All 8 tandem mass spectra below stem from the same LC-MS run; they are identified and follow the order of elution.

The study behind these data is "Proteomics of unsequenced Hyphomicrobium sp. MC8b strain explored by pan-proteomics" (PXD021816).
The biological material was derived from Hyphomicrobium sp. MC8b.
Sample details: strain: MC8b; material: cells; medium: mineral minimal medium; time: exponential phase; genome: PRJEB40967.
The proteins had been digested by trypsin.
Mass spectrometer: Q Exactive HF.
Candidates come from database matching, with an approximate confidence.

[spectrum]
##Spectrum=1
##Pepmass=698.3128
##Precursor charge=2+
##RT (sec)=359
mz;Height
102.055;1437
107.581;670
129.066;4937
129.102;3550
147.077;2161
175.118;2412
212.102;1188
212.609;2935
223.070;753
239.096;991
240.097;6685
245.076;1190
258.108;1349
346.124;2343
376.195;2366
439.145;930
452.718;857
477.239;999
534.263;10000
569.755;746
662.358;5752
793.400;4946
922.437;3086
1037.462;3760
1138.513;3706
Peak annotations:
m/z 175.118: y1
m/z 376.195: y3
m/z 477.239: y4
m/z 534.263: y5
m/z 662.358: y6
m/z 793.400: y7
m/z 922.437: y8
m/z 1037.462: y9
m/z 1138.513: y10
m/z 569.755: y10^2
m/z 258.108: b2
m/z 452.718: y8-18^2
m/z 240.097: b2-18
m/z 102.055: a1
m/z 245.076: int DE
m/z 346.124: int TDE
Putative peptide: EQTDEMKGTSNR (confidence 99%)

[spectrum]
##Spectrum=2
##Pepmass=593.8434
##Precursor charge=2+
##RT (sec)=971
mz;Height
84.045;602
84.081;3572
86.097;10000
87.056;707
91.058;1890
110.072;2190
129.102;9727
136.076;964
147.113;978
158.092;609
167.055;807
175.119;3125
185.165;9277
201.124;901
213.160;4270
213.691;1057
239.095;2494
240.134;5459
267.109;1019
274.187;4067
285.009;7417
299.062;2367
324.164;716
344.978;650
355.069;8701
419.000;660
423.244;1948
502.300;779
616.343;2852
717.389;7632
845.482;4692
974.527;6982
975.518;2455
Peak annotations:
m/z 175.119: y1
m/z 274.187: y2
m/z 502.300: y4
m/z 616.343: y5
m/z 717.389: y6
m/z 845.482: y7
m/z 423.244: y7^2
m/z 974.527: y8
m/z 213.160: b2
m/z 158.092: y1-17
m/z 185.165: a2
m/z 84.045: E-18 immonium
m/z 84.081: K-17 immonium
m/z 86.097: L/I immonium
m/z 87.056: N immonium
Putative peptide: IVEKTNVEVR (confidence 99%)

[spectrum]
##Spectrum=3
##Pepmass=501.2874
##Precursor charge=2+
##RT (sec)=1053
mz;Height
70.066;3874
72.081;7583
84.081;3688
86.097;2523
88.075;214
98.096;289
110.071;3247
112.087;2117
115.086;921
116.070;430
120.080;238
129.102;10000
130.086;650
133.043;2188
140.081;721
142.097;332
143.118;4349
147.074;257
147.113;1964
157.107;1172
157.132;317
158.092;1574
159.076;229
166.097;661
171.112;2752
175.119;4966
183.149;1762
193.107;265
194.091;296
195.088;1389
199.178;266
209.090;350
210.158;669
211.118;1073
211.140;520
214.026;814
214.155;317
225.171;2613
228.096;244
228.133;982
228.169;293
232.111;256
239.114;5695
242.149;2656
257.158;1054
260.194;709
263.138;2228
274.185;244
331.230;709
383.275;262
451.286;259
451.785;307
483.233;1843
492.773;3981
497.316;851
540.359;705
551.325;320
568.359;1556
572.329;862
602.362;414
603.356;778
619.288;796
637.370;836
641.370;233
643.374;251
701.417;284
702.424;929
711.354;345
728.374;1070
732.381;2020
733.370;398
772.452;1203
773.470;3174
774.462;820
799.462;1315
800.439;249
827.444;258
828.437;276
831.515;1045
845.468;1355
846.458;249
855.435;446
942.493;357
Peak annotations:
m/z 175.119: y1
m/z 274.185: y2
m/z 619.288: y5
m/z 732.381: y6
m/z 845.468: y7
m/z 383.275: b3
m/z 497.316: b4
m/z 568.359: b5
m/z 728.374: b6
m/z 827.444: b7
m/z 157.107: y1-18
m/z 158.092: y1-17
m/z 257.158: y2-17
m/z 828.437: y7-17
m/z 551.325: b5-17
m/z 711.354: b6-17
m/z 540.359: a5
m/z 799.462: a7
m/z 492.773: parent-17^2
m/z 72.081: V immonium
m/z 86.097: L/I immonium
m/z 112.087: R-17 immonium
m/z 133.043: C(cam) immonium
Putative peptide: RLLNAC(cam)VR (confidence 99%)

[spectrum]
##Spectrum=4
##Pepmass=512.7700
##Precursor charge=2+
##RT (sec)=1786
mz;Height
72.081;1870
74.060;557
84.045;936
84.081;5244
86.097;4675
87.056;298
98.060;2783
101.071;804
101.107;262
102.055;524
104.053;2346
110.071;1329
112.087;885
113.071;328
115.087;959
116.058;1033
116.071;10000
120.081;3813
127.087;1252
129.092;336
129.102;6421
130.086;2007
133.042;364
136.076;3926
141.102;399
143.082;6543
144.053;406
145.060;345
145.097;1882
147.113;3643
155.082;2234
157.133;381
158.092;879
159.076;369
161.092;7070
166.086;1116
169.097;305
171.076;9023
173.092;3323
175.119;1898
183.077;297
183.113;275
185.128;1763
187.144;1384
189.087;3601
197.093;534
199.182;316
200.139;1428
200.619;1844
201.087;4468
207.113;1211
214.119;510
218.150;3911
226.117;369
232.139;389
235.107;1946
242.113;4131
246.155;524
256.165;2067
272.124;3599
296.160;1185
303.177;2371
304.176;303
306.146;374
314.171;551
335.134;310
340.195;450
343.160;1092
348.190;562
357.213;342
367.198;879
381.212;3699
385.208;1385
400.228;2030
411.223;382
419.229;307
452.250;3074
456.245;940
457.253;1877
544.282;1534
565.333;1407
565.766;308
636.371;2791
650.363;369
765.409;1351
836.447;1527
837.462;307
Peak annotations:
m/z 147.113: y1
m/z 218.150: y2
m/z 381.212: y3
m/z 452.250: y4
m/z 565.333: y5
m/z 636.371: y6
m/z 765.409: y7
m/z 836.447: y8
m/z 189.087: b2
m/z 129.102: y1-18
m/z 130.086: y1-17
m/z 200.139: y2-18
m/z 171.076: b2-18
m/z 242.113: b3-18
m/z 161.092: a2
m/z 256.165: int ALA
m/z 272.124: int AEA
m/z 296.160: int EAL-18
m/z 306.146: int AYA
m/z 314.171: int EAL
m/z 348.190: int LAY
m/z 385.208: int AEAL
m/z 419.229: int ALAY
m/z 74.060: T immonium
m/z 84.045: E-18 immonium
m/z 84.081: K-17 immonium
m/z 86.097: L/I immonium
m/z 101.107: K immonium
m/z 102.055: E immonium
m/z 136.076: Y immonium
Putative peptide: STAEALAYAK (confidence 99%)

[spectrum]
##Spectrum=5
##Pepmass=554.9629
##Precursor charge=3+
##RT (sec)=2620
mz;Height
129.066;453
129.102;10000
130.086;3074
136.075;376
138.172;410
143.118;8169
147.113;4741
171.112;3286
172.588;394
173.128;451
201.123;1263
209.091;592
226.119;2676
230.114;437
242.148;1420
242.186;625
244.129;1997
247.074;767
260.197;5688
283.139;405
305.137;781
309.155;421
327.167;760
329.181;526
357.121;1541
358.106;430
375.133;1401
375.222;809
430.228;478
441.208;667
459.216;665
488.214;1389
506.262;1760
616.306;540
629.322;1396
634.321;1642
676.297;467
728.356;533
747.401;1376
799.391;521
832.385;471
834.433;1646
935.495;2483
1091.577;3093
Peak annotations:
m/z 147.113: y1
m/z 260.197: y2
m/z 375.222: y3
m/z 506.262: y4
m/z 634.321: y5
m/z 747.401: y6
m/z 834.433: y7
m/z 935.495: y8
m/z 1091.577: y10
m/z 171.112: b2
m/z 329.181: b4
m/z 629.322: b7
m/z 129.102: y1-18
m/z 130.086: y1-17
m/z 242.186: y2-18
m/z 616.306: y5-18
m/z 309.155: y5-17^2
m/z 143.118: a2
m/z 129.066: int AG
m/z 173.128: int VT-28
m/z 201.123: int VT
m/z 230.114: int AGT
m/z 242.148: int LQ
m/z 244.129: int DK
m/z 247.074: int MD
m/z 375.133: int QMD
m/z 430.228: int TSLQ
m/z 488.214: int LQMD
Putative peptide: VAGTDKGVTSLQMDIK (confidence 99%)

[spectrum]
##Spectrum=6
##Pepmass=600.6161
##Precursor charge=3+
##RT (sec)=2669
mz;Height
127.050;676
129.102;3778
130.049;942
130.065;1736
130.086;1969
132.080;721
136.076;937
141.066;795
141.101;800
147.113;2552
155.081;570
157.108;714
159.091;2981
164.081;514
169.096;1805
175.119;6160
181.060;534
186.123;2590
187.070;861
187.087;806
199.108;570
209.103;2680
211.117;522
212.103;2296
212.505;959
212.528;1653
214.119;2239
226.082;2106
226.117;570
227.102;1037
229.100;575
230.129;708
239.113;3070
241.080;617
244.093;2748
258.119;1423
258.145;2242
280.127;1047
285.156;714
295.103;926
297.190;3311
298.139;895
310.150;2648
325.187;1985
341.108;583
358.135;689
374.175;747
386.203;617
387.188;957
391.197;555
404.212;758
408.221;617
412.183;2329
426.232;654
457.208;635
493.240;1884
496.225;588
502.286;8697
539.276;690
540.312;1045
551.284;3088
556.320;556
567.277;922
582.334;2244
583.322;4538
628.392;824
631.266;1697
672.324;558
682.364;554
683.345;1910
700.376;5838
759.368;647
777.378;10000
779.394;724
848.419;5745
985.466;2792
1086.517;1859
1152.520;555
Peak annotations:
m/z 147.113: y1
m/z 404.212: y3
m/z 551.284: y4
m/z 777.378: y6
m/z 848.419: y7
m/z 985.466: y8
m/z 493.240: y8^2
m/z 1086.517: y9
m/z 672.324: y11^2
m/z 244.093: b3
m/z 358.135: b4
m/z 457.208: b5
m/z 129.102: y1-18
m/z 130.086: y1-17
m/z 258.145: y2-18
m/z 386.203: y3-18
m/z 387.188: y3-17
m/z 759.368: y6-18
m/z 226.082: b3-18
m/z 341.108: b4-17
m/z 280.127: int APE-18
m/z 285.156: int NVA
m/z 298.139: int APE
m/z 310.150: int THA
m/z 159.091: W immonium
Putative peptide: GGENVAWTHAPEFQEK (confidence 99%)

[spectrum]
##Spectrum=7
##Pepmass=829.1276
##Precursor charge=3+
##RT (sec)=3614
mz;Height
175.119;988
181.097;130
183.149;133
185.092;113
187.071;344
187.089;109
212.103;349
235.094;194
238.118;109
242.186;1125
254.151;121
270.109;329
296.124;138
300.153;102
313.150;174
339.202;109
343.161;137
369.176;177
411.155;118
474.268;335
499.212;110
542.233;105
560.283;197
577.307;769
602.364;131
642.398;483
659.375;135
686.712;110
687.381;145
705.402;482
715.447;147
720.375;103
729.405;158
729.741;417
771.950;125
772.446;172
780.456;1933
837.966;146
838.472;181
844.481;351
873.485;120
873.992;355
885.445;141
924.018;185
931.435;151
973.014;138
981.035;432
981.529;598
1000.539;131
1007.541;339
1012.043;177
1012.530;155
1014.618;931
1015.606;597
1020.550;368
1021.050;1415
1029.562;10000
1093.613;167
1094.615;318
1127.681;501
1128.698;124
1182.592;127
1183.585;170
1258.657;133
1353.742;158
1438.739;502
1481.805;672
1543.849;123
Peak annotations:
m/z 175.119: y1
m/z 577.307: y5
m/z 705.402: y6
m/z 1014.618: y9
m/z 1127.681: y10
m/z 642.398: y11^2
m/z 780.456: y13^2
m/z 837.966: y14^2
m/z 873.485: y15^2
m/z 924.018: y16^2
m/z 981.035: y17^2
m/z 1029.562: y18^2
m/z 1093.613: y19^2
m/z 729.405: y19^3
m/z 187.071: b2
m/z 300.153: b3
m/z 560.283: y5-17
m/z 687.381: y6-18
m/z 771.950: y13-17^2
m/z 1020.550: y18-18^2
m/z 1021.050: y18-17^2
m/z 254.151: b5-18^2
m/z 212.103: int PN
m/z 242.186: int LK
m/z 313.150: int PNT
m/z 499.212: int PNTAD
m/z 772.446: y13-17^2 13C
m/z 838.472: y14^2 13C
m/z 981.529: y17^2 13C
Putative peptide: ADLKPNTADFERLPLVKPTGFR (confidence 99%)

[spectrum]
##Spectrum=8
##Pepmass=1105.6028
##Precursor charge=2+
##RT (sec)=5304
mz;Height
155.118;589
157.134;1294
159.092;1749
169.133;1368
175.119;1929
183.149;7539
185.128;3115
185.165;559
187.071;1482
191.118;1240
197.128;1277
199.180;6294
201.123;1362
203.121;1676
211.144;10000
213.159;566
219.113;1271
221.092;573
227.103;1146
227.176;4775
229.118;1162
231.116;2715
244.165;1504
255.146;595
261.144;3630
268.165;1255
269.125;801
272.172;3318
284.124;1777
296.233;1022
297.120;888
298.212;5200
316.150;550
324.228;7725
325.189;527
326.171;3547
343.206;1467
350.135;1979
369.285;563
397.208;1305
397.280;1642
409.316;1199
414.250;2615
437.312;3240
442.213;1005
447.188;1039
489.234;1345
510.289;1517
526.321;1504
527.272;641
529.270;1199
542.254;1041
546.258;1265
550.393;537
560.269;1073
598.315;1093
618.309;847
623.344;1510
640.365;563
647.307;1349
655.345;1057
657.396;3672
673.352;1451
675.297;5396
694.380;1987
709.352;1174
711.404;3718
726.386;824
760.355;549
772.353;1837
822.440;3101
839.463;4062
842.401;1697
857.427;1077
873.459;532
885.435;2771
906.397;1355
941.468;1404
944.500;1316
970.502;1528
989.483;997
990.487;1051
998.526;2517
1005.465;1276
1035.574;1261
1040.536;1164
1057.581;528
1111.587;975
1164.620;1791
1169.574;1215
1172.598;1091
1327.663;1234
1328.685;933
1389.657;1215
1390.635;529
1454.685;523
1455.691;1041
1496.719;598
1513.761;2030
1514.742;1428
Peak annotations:
m/z 261.144: y2
m/z 185.128: b2
m/z 298.212: b3
m/z 397.280: b4
m/z 526.321: b5
m/z 640.365: b6
m/z 711.404: b7
m/z 839.463: b8
m/z 1035.574: b10
m/z 1164.620: b11
m/z 1513.761: b14
m/z 623.344: b6-17
m/z 694.380: b7-17
m/z 822.440: b8-17
m/z 1496.719: b14-17
m/z 157.134: a2
m/z 369.285: a4
m/z 284.124: int GEP
m/z 324.228: int PLI
m/z 325.189: int QPV
m/z 326.171: int PVE
m/z 350.135: int EYG
m/z 397.208: int GEPL
m/z 437.312: int PLII
m/z 447.188: int YGEP
m/z 489.234: int PVEY
m/z 546.258: int PVEYG
m/z 550.393: int PLIII
m/z 675.297: int PVEYGE
Putative peptide: AILVENAQPVEYGEPLIIIE (confidence 99%)